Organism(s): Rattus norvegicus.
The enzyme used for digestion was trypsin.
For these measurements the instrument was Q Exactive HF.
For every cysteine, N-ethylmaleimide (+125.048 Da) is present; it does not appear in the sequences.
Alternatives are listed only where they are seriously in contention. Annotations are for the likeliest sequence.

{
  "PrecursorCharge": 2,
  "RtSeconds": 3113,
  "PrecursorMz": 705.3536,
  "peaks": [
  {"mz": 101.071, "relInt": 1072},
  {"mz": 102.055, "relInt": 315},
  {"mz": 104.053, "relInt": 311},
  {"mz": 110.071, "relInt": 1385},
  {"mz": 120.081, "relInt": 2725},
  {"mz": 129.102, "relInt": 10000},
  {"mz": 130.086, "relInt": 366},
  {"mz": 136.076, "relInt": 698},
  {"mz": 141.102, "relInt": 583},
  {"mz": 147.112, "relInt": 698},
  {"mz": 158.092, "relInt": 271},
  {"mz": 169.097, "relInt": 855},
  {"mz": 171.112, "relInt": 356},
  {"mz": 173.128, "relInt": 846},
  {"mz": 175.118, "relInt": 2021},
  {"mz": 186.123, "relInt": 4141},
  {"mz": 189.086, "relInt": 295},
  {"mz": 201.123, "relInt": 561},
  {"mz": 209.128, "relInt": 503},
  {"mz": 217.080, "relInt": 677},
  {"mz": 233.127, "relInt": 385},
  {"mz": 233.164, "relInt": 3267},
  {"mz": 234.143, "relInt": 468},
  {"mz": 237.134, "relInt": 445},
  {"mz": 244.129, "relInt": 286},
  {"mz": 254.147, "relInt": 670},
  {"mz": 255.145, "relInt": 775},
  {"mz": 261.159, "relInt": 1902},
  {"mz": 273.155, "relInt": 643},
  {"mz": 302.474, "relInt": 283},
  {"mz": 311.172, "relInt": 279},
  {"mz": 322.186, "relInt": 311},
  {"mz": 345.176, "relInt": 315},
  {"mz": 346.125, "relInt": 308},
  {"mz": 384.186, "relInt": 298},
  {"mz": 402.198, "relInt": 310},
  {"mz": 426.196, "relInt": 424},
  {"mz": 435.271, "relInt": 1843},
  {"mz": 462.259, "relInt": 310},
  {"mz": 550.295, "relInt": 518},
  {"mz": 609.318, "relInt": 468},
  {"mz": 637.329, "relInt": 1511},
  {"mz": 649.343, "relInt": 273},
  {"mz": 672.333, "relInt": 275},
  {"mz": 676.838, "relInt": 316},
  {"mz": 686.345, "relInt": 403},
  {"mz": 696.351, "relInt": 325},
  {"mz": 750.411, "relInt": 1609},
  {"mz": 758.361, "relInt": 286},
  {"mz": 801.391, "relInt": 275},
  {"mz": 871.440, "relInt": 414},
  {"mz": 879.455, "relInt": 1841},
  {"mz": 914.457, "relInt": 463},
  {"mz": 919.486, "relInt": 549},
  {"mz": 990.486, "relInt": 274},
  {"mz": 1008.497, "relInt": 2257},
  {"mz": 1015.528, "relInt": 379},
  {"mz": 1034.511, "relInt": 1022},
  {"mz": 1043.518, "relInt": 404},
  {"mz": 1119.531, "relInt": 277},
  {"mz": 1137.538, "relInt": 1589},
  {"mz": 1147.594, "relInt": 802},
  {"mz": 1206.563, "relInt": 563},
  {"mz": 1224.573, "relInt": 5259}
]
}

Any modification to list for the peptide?
No, nothing to report.

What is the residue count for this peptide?
A total of 12 residues.

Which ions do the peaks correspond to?
175.118	y1 +R
322.186	y2 +F
435.271	y3 +L
550.295	y4 +D
637.329	y5 +S
750.411	y6 +L
879.455	y7 +E
1008.497	y8 +E
1137.538	y9 +E
1224.573	y10 +S
676.838	y11²⁺ +K
186.123	b2 +GK
273.155	b3 +S
402.198	b4 +E
158.092	y1-NH3
990.486	y8-H2O
1119.531	y9-H2O
1206.563	y10-H2O
169.097	b2-NH3
255.145	b3-H2O
384.186	b4-H2O
173.128	int(LS-CO)
189.086	int(SE-CO)
201.123	int(LS)
217.080	int(SE)
233.164	int(LF-CO)
261.159	int(LF)
345.176	int(KSE)
346.125	int(SEE)
102.055	imm E
120.081	imm F

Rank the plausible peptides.
GKSEEELSDLFR (prob. 0.90)

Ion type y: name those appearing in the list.
y1, y2, y3, y4, y5, y6, y7, y8, y9, y10 and y11.

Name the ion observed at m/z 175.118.
The peak at m/z 175.118 belongs to y1, i.e. the last residue (R), charge 1+.